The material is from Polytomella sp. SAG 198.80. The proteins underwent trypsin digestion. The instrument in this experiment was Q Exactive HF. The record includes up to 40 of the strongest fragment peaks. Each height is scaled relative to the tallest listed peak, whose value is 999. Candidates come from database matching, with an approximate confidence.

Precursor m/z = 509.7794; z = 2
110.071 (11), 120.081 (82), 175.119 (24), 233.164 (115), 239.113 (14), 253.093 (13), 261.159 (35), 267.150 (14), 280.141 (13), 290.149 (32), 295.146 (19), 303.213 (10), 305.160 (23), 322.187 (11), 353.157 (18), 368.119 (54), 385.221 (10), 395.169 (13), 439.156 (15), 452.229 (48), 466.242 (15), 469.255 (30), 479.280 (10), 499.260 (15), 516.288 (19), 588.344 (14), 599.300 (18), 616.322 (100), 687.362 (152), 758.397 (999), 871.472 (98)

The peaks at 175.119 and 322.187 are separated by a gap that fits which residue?
Difference 147.068, in line with phenylalanine (F) (residue mass 147.068).

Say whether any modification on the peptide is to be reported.
Negative.

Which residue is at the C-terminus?
The residue is arginine (R).

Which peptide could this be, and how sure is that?
FIAAFFFR, confident, 99%

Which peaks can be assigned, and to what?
{"175.119": "y1+", "322.187": "y2+", "469.255": "y3+", "616.322": "y4+", "687.362": "y5+", "758.397": "y6+", "261.159": "b2+", "305.160": "y2-NH3+", "452.229": "y3-NH3+", "599.300": "y4-NH3+", "385.221": "b4-H2O+", "233.164": "a2+", "267.150": "int FF-CO", "290.149": "int AAF", "295.146": "int FF", "120.081": "imm(F)"}

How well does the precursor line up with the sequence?
We calculate m/z 509.7791, so the error is +0.6 ppm.

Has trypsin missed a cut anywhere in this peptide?
Zero.